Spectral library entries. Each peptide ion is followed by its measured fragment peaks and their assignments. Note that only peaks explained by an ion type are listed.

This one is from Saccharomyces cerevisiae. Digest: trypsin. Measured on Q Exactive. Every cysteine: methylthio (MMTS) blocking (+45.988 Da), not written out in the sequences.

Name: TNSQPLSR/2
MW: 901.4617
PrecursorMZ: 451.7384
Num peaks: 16
70.07 29 immonium P
74.06 73 a1
84.04 26 immonium Q-NH3
86.10 60 immonium L/I
87.06 29 immonium N
101.07 29 immonium Q
175.12 51 y1
199.07 10 b2-NH3
216.10 39 b2
262.15 6 y2
285.12 6 b3-H2O
303.13 19 b3
443.22 10 parent-NH3++
472.29 100 y4
600.34 5 y5
687.38 51 y6
Estimated probability: 0.99

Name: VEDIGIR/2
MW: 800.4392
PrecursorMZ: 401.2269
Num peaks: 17
72.08 100 immonium V
84.04 9 immonium E-H2O
86.10 79 immonium L/I
88.04 3 immonium D
102.06 9 immonium E
112.09 2 immonium R-NH3
158.09 4 y1-NH3
175.12 28 y1
201.12 28 a2
229.12 9 b2
271.18 3 y2-NH3
328.20 2 y3-NH3
344.14 5 b3
345.22 8 y3
458.31 19 y4
573.33 25 y5
702.38 12 y6
Estimated probability: 0.99

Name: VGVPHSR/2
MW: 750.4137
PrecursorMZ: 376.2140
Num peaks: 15
60.04 7 immonium S
70.07 24 immonium P
72.08 100 immonium V
110.07 14 immonium H
112.09 6 immonium R-NH3
129.10 49 a2
157.10 18 b2
158.09 7 y1-NH3
175.12 34 y1
248.63 33 y4++
262.15 19 y2
399.21 10 y3
479.24 2 y4-NH3
496.26 56 y4
652.34 8 y6
Estimated probability: 0.98